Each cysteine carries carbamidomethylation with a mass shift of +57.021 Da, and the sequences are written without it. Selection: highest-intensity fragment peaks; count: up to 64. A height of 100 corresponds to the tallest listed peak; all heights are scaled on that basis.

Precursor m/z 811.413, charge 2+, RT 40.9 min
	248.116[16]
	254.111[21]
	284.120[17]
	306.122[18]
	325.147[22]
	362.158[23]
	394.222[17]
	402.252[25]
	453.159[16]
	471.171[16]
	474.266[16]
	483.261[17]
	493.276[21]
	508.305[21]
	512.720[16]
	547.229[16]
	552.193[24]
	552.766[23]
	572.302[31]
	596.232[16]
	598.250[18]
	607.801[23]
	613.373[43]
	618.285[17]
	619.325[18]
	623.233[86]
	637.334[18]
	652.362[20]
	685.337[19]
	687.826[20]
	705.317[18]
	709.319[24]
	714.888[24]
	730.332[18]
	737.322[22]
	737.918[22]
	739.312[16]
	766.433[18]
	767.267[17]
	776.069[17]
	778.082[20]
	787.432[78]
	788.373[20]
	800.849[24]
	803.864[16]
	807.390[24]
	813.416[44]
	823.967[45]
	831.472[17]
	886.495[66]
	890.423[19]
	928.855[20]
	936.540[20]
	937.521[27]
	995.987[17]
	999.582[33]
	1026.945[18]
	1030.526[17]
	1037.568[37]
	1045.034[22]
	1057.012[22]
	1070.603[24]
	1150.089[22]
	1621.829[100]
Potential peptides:
1. SMWM(+15.99)AIVSSPANLAK, 70%
2. SM(+15.99)WMAIVSSPANLAK, 15%
From protein: M14 peptidase-family protein (CCNA_01036, A0A0H3C6B8)
Ion assignments, taking the likeliest candidate:
394.222 y_8^2
552.193 b_4
613.373 y_6
623.233 b_5
787.432 y_8
886.495 y_9
999.582 y_10
1070.603 y_11

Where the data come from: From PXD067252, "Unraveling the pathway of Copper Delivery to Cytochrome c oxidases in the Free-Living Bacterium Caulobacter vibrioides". The biological material was derived from Caulobacter vibrioides NA1000. The study examines how Caulobacter vibrioides delivers copper to its aa3-type and cbb3-type cytochrome c oxidases, including the roles of the FixI ATPase, the PccA chaperone, CtaG and the outer membrane receptor TccA. Label-free proteomics compared whole-cell proteomes of wild type and Cu-trafficking or oxidase mutants, and of cells grown aerobically or microaerobically in PYE medium. Conditions of this sample: strain: NA1000; material: whole cells. Digestion was done with trypsin. Data acquired on timsTOF Pro.